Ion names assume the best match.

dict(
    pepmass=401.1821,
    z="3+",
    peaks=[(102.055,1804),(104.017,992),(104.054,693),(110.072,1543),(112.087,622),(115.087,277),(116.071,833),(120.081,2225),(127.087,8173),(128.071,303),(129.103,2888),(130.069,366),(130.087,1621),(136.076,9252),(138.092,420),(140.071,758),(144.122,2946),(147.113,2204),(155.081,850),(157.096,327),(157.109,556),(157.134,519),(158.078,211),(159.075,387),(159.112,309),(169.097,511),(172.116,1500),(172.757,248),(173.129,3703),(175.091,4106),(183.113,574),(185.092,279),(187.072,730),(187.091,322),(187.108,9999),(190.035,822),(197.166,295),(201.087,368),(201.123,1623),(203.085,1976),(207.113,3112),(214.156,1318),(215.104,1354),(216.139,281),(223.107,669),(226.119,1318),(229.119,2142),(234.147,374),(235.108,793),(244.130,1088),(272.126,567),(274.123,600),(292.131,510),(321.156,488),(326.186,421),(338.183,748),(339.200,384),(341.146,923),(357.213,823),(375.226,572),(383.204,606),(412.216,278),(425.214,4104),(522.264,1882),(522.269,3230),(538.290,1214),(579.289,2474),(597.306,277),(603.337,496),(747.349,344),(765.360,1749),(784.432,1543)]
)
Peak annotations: Imm-Y (136.08), a2 (175.09), y3 (425.21), y4 (522.27), y5 (579.29), b2 (203.09), Imm-E (102.06), y7 (765.36), int(GEGP) (341.15), y2 (338.18), Imm-M (104.05), Imm-R-17 (112.09), b3 (274.12), y1-18 (157.11), int(AYG) (292.13), y2-17 (321.16), y7-18 (747.35)
Suggested sequence: AMAYGEGPSYR (99%)
Mods: none | Monoisotopic mass: 1200.5234 Da | Precursor mass error: +0.9 ppm | Share of listed intensity explained: 33% | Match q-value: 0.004 | From protein: 2,3-bisphosphoglycerate-independent phosphoglycerate mutase (gpmI, P39773) | Protein positions: 204-214 | Organism: Bacillus subtilis | Precursor neutral mass: 1200.524 Da | Order not fixed by the main ion series: A1-M2, G5-E6, Y10-R11

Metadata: The sample was sourced from Bacillus subtilis subsp. subtilis str. 168. Recorded for this sample: strain: 168. The digestion used trypsin. Data acquired on Q Exactive.